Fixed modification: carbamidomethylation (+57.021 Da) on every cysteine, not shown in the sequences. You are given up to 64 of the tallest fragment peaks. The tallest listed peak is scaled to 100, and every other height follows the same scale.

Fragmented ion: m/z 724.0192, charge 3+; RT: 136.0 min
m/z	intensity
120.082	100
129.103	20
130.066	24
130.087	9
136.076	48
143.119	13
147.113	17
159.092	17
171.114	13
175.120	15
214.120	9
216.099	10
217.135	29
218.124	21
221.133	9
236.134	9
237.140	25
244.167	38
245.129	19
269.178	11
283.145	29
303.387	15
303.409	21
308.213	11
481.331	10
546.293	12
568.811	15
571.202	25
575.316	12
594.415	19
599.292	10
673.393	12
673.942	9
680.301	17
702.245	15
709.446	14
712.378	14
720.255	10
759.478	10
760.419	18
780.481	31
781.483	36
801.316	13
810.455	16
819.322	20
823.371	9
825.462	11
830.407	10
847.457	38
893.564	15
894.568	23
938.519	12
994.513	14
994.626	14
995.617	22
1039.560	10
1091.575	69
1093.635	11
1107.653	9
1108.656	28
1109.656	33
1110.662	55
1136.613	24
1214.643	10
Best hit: EASADDMVFLPFSSGTTGLPK [strong, 90%]
Modifications: none
Chemical formula: C96H148N22O33S
Calculated mass: 2169.0300 Da
Error: +2.7 ppm
Matched intensity: 32%
Bond coverage: 8 of 20
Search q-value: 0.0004
Organism: Drosophila melanogaster
Assignments:
120.082	100	immonium F
129.103	20	y1-H2O
130.066	24	?
130.087	9	y1-NH3
136.076	48	?
143.119	13	?
147.113	17	y1
159.092	17	?
171.114	13	?
175.120	15	?
214.120	9	?
216.099	10	?
217.135	29	?
218.124	21	?
221.133	9	?
236.134	9	?
237.140	25	?
244.167	38	y2
245.129	19	?
269.178	11	?
283.145	29	?
303.387	15	?
303.409	21	?
308.213	11	?
481.331	10	?
546.293	12	y11^2
568.811	15	?
571.202	25	b6-H2O
575.316	12	?
594.415	19	?
599.292	10	?
673.393	12	y7
673.942	9	?
680.301	17	?
702.245	15	b7-H2O
709.446	14	?
712.378	14	?
720.255	10	b7
759.478	10	?
760.419	18	y8
780.481	31	?
781.483	36	?
801.316	13	b8-H2O
810.455	16	?
819.322	20	b8
823.371	9	?
825.462	11	?
830.407	10	?
847.457	38	y9
893.564	15	?
894.568	23	?
938.519	12	?
994.513	14	?
994.626	14	?
995.617	22	?
1039.560	10	?
1091.575	69	y11
1093.635	11	?
1107.653	9	?
1108.656	28	?
1109.656	33	?
1110.662	55	?
1136.613	24	?
1214.643	10	?

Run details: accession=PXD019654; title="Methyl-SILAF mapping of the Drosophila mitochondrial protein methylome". The specimen is from Drosophila melanogaster. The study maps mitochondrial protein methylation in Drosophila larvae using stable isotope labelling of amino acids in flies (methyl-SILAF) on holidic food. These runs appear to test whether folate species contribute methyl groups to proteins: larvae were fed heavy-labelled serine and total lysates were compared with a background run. The proteins were cleaved with trypsin. Fragmented using HCD.